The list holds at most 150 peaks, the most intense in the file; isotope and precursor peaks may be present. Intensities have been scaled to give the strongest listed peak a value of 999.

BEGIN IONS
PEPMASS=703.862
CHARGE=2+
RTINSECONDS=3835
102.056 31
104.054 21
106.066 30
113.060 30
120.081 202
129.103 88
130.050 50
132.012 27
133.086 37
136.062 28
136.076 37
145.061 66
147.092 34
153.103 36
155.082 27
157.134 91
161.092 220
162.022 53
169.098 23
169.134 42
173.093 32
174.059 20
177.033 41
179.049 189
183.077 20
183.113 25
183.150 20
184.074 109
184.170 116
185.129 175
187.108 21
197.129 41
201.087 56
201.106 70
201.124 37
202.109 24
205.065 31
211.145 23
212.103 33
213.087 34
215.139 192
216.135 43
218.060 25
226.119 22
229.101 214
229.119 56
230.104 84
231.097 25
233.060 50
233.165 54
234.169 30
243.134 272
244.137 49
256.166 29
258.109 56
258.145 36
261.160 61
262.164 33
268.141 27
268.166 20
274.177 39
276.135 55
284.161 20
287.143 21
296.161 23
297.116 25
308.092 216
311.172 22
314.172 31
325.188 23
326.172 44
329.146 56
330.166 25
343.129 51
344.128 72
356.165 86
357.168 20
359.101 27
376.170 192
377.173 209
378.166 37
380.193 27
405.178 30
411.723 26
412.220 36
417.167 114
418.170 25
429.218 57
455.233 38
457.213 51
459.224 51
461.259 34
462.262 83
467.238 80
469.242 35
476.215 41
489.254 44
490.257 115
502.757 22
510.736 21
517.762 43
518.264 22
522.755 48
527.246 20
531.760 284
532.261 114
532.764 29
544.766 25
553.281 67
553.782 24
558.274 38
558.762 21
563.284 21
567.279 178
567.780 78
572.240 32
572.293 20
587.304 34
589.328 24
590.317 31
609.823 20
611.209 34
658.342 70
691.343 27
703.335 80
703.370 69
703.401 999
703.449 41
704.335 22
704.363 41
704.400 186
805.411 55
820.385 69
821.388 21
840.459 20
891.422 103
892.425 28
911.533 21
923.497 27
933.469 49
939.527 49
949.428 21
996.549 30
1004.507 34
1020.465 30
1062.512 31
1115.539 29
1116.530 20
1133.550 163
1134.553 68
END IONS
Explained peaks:
m/z 102.056: Imm-E
m/z 120.081: Imm-F
m/z 161.092: y2
m/z 215.139: a2
m/z 243.134: b2
m/z 244.137: b2 iso1
m/z 256.166: y3-H2O
m/z 274.177: y3
m/z 296.161: internal EAL-H2O
m/z 314.172: internal EAL
m/z 329.146: internal QEA
m/z 330.166: b3
m/z 405.178: internal FQE
m/z 467.238: b8 2+
m/z 476.215: internal EAFQ
m/z 522.755: b9-H2O 2+
m/z 531.760: b9 2+
m/z 532.261: b9 2+ iso1
m/z 532.764: b9 2+ iso2
m/z 558.274: b10-H2O 2+
m/z 558.762: b10-NH3 2+
m/z 567.279: b10 2+
m/z 567.780: b10 2+ iso1
m/z 587.304: b5
m/z 658.342: b6
m/z 805.411: b7
m/z 933.469: b8
m/z 1062.512: b9
m/z 1115.539: b10-H2O
m/z 1133.550: b10
m/z 1134.553: b10 iso1
Candidate: IESKEAFQEALAA
Confidence in the match: very high
Share of listed intensity explained: 27%
Bond coverage: 9 of 12
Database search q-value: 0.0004
Species: Mus musculus
Measured neutral mass: 1405.709 Da
Order not shown by the fragments: I1-E2, K4-E5

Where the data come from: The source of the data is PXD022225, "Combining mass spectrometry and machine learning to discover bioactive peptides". The sample was obtained from Mus musculus. These are peptides measured without any protease digest. Fragmentation was carried out by HCD.